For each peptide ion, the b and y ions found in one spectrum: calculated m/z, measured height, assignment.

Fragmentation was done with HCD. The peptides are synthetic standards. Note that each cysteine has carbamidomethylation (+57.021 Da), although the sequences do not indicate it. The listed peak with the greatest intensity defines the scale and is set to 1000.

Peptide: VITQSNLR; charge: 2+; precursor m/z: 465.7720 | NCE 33
175.119 ... 110 <y(1)>
213.160 ... 110 <b(2)>
288.203 ... 20 <y(2)>
359.696 ... 20 <y(6)++>
402.246 ... 30 <y(3)>
489.278 ... 220 <y(4)>
617.337 ... 150 <y(5)>
718.384 ... 1000 <y(6)>
831.468 ... 80 <y(7)>

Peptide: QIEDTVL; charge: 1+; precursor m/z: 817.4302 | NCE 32
242.150 ... 1000 <b(2)>
371.193 ... 712 <b(3)>
486.219 ... 559 <b(4)>
587.267 ... 949 <b(5)>
686.336 ... 390 <b(6)>

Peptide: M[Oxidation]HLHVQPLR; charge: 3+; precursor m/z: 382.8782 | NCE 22
175.119 ... 100 <y(1)>
193.132 ... 60 <y(3)++>
257.161 ... 20 <y(4)++>
268.126 ... 120 <b(4)++>
285.102 ... 100 <b(2)>
288.203 ... 20 <y(2)>
306.695 ... 100 <y(5)++>
317.660 ... 90 <b(5)++>
375.224 ... 160 <y(6)++>
381.689 ... 370 <b(6)++>
385.256 ... 1000 <y(3)>
398.186 ... 90 <b(3)>
431.767 ... 330 <y(7)++>
500.296 ... 260 <y(8)++>
513.314 ... 250 <y(4)>
535.245 ... 320 <b(4)>
612.383 ... 110 <y(5)>
634.313 ... 110 <b(5)>
749.442 ... 20 <y(6)>

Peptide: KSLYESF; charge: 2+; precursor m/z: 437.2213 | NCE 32
166.086 ... 1000 <y(1)>
216.134 ... 50 <b(2)>
253.118 ... 330 <y(2)>
329.218 ... 70 <b(3)>
492.282 ... 140 <b(4)>
621.324 ... 120 <b(5)>
708.356 ... 80 <b(6)>

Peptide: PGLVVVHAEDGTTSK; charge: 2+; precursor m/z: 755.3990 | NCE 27
147.113 ... 40 <y(1)>
155.081 ... 130 <b(2)>
234.145 ... 120 <y(2)>
268.166 ... 480 <b(3)>
335.193 ... 80 <y(3)>
367.234 ... 710 <b(4)>
436.240 ... 20 <y(4)>
466.302 ... 690 <b(5)>
473.217 ... 60 <y(9)++>
493.262 ... 310 <y(5)>
522.751 ... 30 <y(10)++>
565.371 ... 420 <b(6)>
572.286 ... 100 <y(11)++>
588.306 ... 20 <b(12)++>
608.289 ... 120 <y(6)>
621.820 ... 270 <y(12)++>
638.830 ... 30 <b(13)++>
678.362 ... 160 <y(13)++>
682.346 ... 30 <b(14)++>
702.430 ... 270 <b(7)>
706.873 ... 190 <y(14)++>
737.331 ... 160 <y(7)>
773.467 ... 120 <b(8)>
808.368 ... 410 <y(8)>
902.509 ... 70 <b(9)>
945.427 ... 1000 <y(9)>
1017.536 ... 240 <b(10)>
1044.496 ... 830 <y(10)>
1074.558 ... 20 <b(11)>
1143.564 ... 620 <y(11)>
1175.605 ... 60 <b(12)>
1242.632 ... 120 <y(12)>
1276.653 ... 40 <b(13)>
1363.685 ... 30 <b(14)>
1412.738 ... 30 <y(14)>

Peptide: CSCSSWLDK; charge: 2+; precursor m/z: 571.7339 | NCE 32
147.113 ... 1000 <y(1)>
248.070 ... 312 <b(2)>
262.140 ... 417 <y(2)>
375.224 ... 312 <y(3)>
408.101 ... 104 <b(3)>
448.203 ... 83 <y(7)++>
561.303 ... 146 <y(4)>
648.335 ... 271 <y(5)>
735.367 ... 521 <y(6)>
895.398 ... 542 <y(7)>
982.430 ... 333 <y(8)>

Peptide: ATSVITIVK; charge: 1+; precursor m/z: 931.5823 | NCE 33
147.113 ... 222 <y(1)>
173.092 ... 127 <b(2)>
246.181 ... 460 <y(2)>
260.124 ... 206 <b(3)>
359.193 ... 968 <b(4)>
359.265 ... 381 <y(3)>
460.313 ... 1000 <y(4)>
472.277 ... 444 <b(5)>
573.324 ... 635 <b(6)>
573.397 ... 333 <y(5)>
686.408 ... 175 <b(7)>
759.497 ... 95 <y(7)>
785.477 ... 48 <b(8)>

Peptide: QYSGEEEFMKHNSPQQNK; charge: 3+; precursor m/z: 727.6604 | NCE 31
147.113 ... 191 <y(1)>
261.156 ... 250 <y(2)>
292.129 ... 162 <b(2)>
379.161 ... 44 <b(3)>
389.214 ... 103 <y(3)>
476.733 ... 353 <y(8)++>
517.273 ... 44 <y(4)>
540.781 ... 147 <y(9)++>
606.301 ... 147 <y(10)++>
614.326 ... 691 <y(5)>
679.835 ... 294 <y(11)++>
701.358 ... 279 <y(6)>
744.357 ... 338 <y(12)++>
784.328 ... 29 <b(13)++>
808.878 ... 544 <y(13)++>
815.401 ... 368 <y(7)>
873.399 ... 177 <y(14)++>
901.910 ... 529 <y(15)++>
945.426 ... 1000 <y(16)++>
952.460 ... 441 <y(8)>
970.379 ... 44 <b(8)>
1026.958 ... 191 <y(17)++>
1080.554 ... 88 <y(9)>

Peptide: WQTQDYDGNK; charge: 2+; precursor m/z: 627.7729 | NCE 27
147.113 ... 50 <y(1)>
261.156 ... 40 <y(2)>
315.145 ... 320 <b(2)>
318.177 ... 240 <y(3)>
416.193 ... 50 <b(3)>
433.204 ... 110 <y(4)>
534.733 ... 20 <y(9)++>
596.267 ... 180 <y(5)>
659.278 ... 10 <b(5)>
711.294 ... 180 <y(6)>
822.342 ... 90 <b(6)>
839.353 ... 140 <y(7)>
940.401 ... 1000 <y(8)>
1068.459 ... 110 <y(9)>

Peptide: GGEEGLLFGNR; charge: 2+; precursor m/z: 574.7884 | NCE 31
115.050 ... 190 <b(2)>
175.119 ... 70 <y(1)>
244.093 ... 250 <b(3)>
289.162 ... 40 <y(2)>
346.183 ... 470 <y(3)>
373.135 ... 100 <b(4)>
430.157 ... 50 <b(5)>
493.252 ... 910 <y(4)>
543.241 ... 90 <b(6)>
606.336 ... 1000 <y(5)>
656.325 ... 40 <b(7)>
719.420 ... 260 <y(6)>
776.441 ... 960 <y(7)>
905.484 ... 340 <y(8)>
1034.526 ... 20 <y(9)>

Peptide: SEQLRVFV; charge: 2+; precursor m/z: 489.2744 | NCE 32
118.086 ... 180 <y(1)>
217.082 ... 350 <b(2)>
265.155 ... 230 <y(2)>
520.324 ... 300 <y(4)>
614.326 ... 420 <b(5)>
633.408 ... 610 <y(5)>
713.394 ... 240 <b(6)>
761.467 ... 1000 <y(6)>
860.462 ... 180 <b(7)>

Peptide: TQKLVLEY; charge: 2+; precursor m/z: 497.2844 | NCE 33
182.081 ... 1000 <y(1)>
230.114 ... 250 <b(2)>
311.124 ... 60 <y(2)>
358.208 ... 100 <b(3)>
406.747 ... 20 <b(7)++>
424.208 ... 20 <y(3)>
471.293 ... 270 <b(4)>
570.361 ... 350 <b(5)>
636.360 ... 10 <y(5)>
683.445 ... 220 <b(6)>
764.455 ... 160 <y(6)>
812.488 ... 120 <b(7)>
892.514 ... 10 <y(7)>

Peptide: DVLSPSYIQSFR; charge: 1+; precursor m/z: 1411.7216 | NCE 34
175.119 ... 500 <y(1)>
215.103 ... 90 <b(2)>
322.187 ... 100 <y(2)>
328.187 ... 110 <b(3)>
409.219 ... 100 <y(3)>
415.219 ... 140 <b(4)>
537.278 ... 100 <y(4)>
650.362 ... 120 <y(5)>
762.367 ... 150 <b(7)>
813.425 ... 70 <y(6)>
875.451 ... 110 <b(8)>
997.510 ... 180 <y(8)>
1003.509 ... 50 <b(9)>
1084.542 ... 90 <y(9)>
1296.695 ... 1000 <y(11)>

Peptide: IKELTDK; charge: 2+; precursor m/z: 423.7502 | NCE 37
147.113 ... 700 <y(1)>
242.186 ... 100 <b(2)>
262.140 ... 780 <y(2)>
363.187 ... 1000 <y(3)>
367.208 ... 160 <y(6)++>
371.229 ... 240 <b(3)>
476.271 ... 530 <y(4)>
605.314 ... 900 <y(5)>
733.409 ... 550 <y(6)>